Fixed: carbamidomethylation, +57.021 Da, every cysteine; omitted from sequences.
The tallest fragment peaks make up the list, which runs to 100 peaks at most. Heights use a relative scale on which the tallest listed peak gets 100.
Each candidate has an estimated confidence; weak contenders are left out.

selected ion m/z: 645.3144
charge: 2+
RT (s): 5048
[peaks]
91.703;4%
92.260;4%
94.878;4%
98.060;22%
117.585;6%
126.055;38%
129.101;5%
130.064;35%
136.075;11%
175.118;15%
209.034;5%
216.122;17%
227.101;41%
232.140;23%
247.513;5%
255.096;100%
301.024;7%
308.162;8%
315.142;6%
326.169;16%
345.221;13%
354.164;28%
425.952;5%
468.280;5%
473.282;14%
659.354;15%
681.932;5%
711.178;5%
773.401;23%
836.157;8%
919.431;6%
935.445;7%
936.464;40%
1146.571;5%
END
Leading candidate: (fo)-PEVYNWQLGR - probable
Elemental formula: C59H84N16O17
Bond coverage: 9 of 9
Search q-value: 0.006
Interpreted peaks:
ion	m/z
b2	255.10
a2	227.10
y7	936.46
b1	126.06
b3	354.16
y6	773.40
y2	232.14
a1	98.06
a3	326.17
y5	659.35
y1	175.12
y4	473.28
y3	345.22
immonium Y	136.08
y7-NH3	919.43
int. WQ	315.14
y9-H2O	1146.57

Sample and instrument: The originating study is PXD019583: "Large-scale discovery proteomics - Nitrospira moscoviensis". The sample derives from Nitrospira moscoviensis. Experimental condition: run type: fraction series; strain: M-1; genome: NZ_CP011801.1; material: cells; medium: NOB mineral salts medium with nitrite; setting: membrane bioreactor, steady state; extract: soluble protein fraction, high pH reversed-phase fractionated; fraction: high pH fraction 5. Protein cleavage by trypsin. Measurements were performed with Q Exactive as the instrument.